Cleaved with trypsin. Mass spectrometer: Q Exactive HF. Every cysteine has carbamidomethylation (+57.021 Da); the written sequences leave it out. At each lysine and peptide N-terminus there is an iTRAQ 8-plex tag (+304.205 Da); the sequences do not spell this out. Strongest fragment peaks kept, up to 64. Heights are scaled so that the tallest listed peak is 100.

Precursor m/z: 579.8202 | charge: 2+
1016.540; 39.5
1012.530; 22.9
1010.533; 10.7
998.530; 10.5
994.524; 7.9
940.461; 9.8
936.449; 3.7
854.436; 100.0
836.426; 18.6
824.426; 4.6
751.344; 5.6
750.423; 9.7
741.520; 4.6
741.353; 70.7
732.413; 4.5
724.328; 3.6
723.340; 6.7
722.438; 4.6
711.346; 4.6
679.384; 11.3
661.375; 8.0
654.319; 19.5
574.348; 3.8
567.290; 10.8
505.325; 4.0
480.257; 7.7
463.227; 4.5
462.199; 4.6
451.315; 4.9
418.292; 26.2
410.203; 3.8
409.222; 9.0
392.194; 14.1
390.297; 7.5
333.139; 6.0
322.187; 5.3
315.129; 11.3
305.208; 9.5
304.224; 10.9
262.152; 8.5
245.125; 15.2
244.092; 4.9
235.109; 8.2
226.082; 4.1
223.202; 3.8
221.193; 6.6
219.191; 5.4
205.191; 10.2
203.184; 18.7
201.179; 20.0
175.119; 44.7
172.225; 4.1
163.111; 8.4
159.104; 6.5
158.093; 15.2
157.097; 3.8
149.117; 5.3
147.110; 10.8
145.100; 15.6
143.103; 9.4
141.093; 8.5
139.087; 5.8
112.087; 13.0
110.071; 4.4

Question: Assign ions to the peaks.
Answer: 112.087 imm(R-NH3), 158.093 y1-NH3, 175.119 y1, 245.125 y2-NH3, 262.152 y2, 333.139 SSSA internal, 390.297 a1, 392.194 y3-NH3, 409.222 y3, 418.292 b1, 463.227 y4-NH3, 480.257 y4, 505.325 b2, 567.290 y5, 574.348 b3-H2O, 654.319 y6, 661.375 b4-H2O, 679.384 b4, 722.438 a5, 723.340 y7-H2O, 724.328 y7-NH3, 732.413 b5-H2O, 741.353 y7, 750.423 b5

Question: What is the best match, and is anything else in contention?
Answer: ISSSAFSR
Confidence: firm, 99%

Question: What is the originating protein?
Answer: Keratin, type II cytoskeletal 8 (KRT8, A0A452F6A0), residues 33 to 40; the same sequence is also encoded elsewhere (other genes: 1).

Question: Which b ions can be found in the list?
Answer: b1, b2, b4 and b5.